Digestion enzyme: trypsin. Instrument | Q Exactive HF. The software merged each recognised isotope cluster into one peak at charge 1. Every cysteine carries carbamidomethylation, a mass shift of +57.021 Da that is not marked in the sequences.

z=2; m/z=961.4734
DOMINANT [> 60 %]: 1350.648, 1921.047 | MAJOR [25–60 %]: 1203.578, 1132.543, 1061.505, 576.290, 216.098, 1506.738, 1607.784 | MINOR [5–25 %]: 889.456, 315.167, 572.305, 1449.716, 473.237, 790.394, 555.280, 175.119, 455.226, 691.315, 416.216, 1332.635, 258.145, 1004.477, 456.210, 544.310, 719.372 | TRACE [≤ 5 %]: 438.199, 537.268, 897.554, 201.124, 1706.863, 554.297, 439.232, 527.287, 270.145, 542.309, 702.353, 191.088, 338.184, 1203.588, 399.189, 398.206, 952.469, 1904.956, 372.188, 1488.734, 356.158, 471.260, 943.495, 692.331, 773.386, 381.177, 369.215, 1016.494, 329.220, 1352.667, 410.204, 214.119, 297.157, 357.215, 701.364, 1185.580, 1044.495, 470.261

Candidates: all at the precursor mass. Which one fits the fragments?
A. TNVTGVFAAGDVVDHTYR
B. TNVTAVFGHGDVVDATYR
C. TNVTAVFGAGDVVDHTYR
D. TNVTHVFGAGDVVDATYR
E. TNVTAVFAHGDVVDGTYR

Answer: A
b and y ions that find a matching peak: 20 for A, 11 for B, 16 for C, 9 for D and 9 for E.

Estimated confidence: near certain
Annotated peaks: 175.119 y1+, 201.124 internal-VT, 214.119 internal-NV, 216.098 b2+, 258.145 internal-VTG, 297.157 b3-H2O+, 315.167 b3+, 338.184 y2+, 357.215 internal-VTGV, 372.188 internal-NVTG, 398.206 b4-H2O+, 399.189 b4-NH3+, 416.216 b4+, 439.232 y3+, 455.226 b5-H2O+, 456.210 b5-NH3+, 473.237 b5+, 544.310 a6+, 554.297 b6-H2O+, 555.280 b6-NH3+, 572.305 b6+, 576.290 y4+, 691.315 y5+, 701.364 b7-H2O+, 702.353 b7-NH3+, 719.372 b7+, 773.386 b8-NH3+, 889.456 y7+, 952.469 parent-H2O++, 1004.477 y8+, 1061.505 y9+, 1203.578 y11+, 1332.635 y12-H2O+, 1350.648 y12+, 1449.716 y13+, 1488.734 y14-H2O+, 1506.738 y14+, 1607.784 y15+, 1706.863 y16+